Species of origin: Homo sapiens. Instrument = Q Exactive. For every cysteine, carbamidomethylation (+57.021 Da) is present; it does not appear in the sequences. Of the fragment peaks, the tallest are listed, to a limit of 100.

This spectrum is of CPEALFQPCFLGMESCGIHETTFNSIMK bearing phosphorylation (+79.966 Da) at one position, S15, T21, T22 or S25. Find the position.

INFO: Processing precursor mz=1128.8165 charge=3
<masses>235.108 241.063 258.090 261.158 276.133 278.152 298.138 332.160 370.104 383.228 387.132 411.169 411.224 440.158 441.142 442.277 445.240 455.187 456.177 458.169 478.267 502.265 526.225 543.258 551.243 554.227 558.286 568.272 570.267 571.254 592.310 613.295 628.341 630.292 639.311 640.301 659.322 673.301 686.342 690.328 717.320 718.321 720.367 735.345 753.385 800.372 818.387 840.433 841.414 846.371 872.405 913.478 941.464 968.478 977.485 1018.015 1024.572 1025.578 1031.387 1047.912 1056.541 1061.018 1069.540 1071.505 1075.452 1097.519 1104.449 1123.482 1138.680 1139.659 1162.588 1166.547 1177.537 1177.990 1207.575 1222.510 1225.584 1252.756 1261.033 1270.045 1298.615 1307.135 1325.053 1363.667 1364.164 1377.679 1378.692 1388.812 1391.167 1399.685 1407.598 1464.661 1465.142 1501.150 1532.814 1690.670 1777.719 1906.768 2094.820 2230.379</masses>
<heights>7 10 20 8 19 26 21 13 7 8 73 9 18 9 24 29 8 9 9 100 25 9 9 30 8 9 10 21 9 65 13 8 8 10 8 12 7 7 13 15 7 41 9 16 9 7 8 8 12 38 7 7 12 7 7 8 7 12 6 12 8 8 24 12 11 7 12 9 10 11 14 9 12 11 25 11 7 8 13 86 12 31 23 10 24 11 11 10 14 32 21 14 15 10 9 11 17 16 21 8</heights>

Modification at S15 explains y8 at 941.464, y10 at 1207.575 and y12 at 1377.679; modification at T21 does not. A modification at S15 accounts for y8 at 941.464, y10 at 1207.575 and y12 at 1377.679, whereas one at T22 does not. S15, not S25, is consistent with y4 at 478.267, y5 at 592.310 and y10 at 1207.575. It sits on S15: CPEALFQPCFLGMES[Phospho]CGIHETTFNSIMK.

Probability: 99%
Labelled peaks: 278.15 = y2 | 478.27 = y4 | 592.31 = y5 | 840.43 = y7 | 941.46 = y8 | 1207.58 = y10 | 1377.68 = y12 | 1407.60 = y23++ | 1075.45 = y27+++ | 258.09 = b2 | 387.13 = b3 | 458.17 = b4 | 571.25 = b5 | 718.32 = b6 | 846.37 = b7 | 1261.03 = y21-H2O++ | 1325.05 = y22-H2O++ | 440.16 = b4-H2O | 543.26 = a5 | 690.33 = a6 | 818.39 = a7 | 298.14 = internal PEA | 332.16 = internal SIM | 411.22 = internal PEAL | 558.29 = internal PEALF | 686.34 = internal PEALFQ | 1378.69 = y12 iso1